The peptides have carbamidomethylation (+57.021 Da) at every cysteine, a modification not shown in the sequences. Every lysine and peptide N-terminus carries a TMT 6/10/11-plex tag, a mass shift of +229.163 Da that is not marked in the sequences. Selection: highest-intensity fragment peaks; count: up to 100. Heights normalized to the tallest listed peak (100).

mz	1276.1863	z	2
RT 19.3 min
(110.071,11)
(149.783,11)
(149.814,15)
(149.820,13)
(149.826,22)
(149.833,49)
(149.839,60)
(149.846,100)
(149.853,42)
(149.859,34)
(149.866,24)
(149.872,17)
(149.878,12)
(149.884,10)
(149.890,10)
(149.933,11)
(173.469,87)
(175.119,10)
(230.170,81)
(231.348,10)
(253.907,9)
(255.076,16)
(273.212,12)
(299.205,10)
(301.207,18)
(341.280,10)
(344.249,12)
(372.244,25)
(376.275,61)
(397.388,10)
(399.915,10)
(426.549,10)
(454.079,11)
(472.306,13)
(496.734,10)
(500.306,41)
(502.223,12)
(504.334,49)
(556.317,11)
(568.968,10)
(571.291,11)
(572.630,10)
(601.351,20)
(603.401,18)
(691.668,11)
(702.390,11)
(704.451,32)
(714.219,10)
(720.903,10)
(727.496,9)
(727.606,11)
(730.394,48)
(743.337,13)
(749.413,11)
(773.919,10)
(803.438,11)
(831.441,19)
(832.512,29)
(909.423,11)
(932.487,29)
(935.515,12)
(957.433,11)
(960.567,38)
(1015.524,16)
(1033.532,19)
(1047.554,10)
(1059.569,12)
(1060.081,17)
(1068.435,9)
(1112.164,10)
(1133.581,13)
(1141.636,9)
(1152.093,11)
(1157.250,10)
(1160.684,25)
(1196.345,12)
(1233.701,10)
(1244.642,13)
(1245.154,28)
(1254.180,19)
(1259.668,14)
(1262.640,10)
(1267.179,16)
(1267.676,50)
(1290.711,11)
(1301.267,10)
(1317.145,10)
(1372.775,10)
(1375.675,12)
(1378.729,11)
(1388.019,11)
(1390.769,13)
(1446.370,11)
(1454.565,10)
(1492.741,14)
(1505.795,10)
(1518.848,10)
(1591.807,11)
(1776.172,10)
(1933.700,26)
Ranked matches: {"AAQTETTTQTETVQQTVQK": 0.99}
Modified residues: only the fixed ones | Chemical formula: C101[13C]8H185N27[15N]2O40 | Theoretical neutral mass: 2550.3543 Da | Precursor error: +1.5 ppm | Matched intensity: 40% | Bond coverage: 18 of 18 | Measured neutral mass: 2550.358 Da
Assigned peaks:
| m/z | ion |
|---|---|
| 230.170 | whole tag |
| 273.212 | a1 |
| 301.207 | b1 |
| 344.249 | a2 |
| 372.244 | b2 |
| 376.275 | y1 |
| 472.306 | a3 |
| 500.306 | b3 |
| 504.334 | y2 |
| 601.351 | b4 |
| 603.401 | y3 |
| 704.451 | y4 |
| 730.394 | b5 |
| 831.441 | b6 |
| 832.512 | y5 |
| 932.487 | b7 |
| 960.567 | y6 |
| 1015.524 | b8-H2O |
| 1033.532 | b8 |
| 1160.684 | y8 |
| 1244.642 | b10-H2O |
| 1262.640 | b10 |
| 1267.179 | p-H2O^2 |
| 1267.676 | p-NH3^2 |
| 1372.775 | y10-H2O |
| 1390.769 | y10 |
| 1492.741 | b12 |
| 1518.848 | y11 |
| 1591.807 | b13 |

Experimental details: Origin (species): Thermochaetoides thermophila. Recorded for this sample: strain: CGMCC 3.17990; material: mycelium; medium: CCM medium; time: 3 days growth; temperature: 30, 50 and 55 °C mixed in one TMT set; fraction: 4. Proteolytic enzyme: trypsin. Instrument: Q Exactive Plus, HCD.